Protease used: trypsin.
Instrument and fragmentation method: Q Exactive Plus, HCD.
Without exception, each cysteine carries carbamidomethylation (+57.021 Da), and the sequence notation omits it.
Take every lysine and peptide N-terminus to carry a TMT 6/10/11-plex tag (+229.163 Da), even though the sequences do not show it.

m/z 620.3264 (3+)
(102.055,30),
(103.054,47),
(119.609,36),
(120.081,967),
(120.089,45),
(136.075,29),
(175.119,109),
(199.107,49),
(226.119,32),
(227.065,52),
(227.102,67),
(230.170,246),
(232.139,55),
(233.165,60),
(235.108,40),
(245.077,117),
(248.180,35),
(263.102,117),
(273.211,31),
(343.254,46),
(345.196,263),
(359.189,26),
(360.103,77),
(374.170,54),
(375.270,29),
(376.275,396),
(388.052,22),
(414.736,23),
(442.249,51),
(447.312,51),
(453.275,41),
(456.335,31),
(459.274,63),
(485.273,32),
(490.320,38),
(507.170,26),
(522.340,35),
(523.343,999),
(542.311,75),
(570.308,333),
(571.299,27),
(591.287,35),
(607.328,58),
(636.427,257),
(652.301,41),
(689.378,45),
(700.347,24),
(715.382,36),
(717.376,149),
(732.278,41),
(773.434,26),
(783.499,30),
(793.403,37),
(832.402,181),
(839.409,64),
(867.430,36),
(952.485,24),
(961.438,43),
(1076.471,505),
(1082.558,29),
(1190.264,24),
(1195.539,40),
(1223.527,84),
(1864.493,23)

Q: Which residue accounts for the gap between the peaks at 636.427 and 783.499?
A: The gap amounts to 147.072; the matching residue is phenylalanine (F) at residue mass 147.068.

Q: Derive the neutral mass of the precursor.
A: 1857.957 Da, i.e. (m/z − 1.00728) × 3.

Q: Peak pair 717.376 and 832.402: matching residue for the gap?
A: Spacing 115.026 -> aspartate (D), residue mass 115.027.

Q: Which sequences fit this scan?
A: DPQFDEDFIFK 99%

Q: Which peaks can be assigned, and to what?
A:
523.343  y_2
120.081  Imm-F
1076.471  b_7
376.275  y_1
570.308  b_3
345.196  b_1
636.427  y_3
230.170  cleaved tag
832.402  b_5
717.376  b_4
245.077  internal DE
263.102  internal FD
360.103  internal DED
542.311  a_3
227.065  internal DE-H2O
442.249  b_2
689.378  a_4
961.438  b_6
732.278  internal PQFDED
235.108  internal FD-CO
226.119  internal PQ
102.055  Imm-E
783.499  y_4
507.170  internal FDED
700.347  b_4-NH3

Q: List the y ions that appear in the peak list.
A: y1, y2, y3 and y4.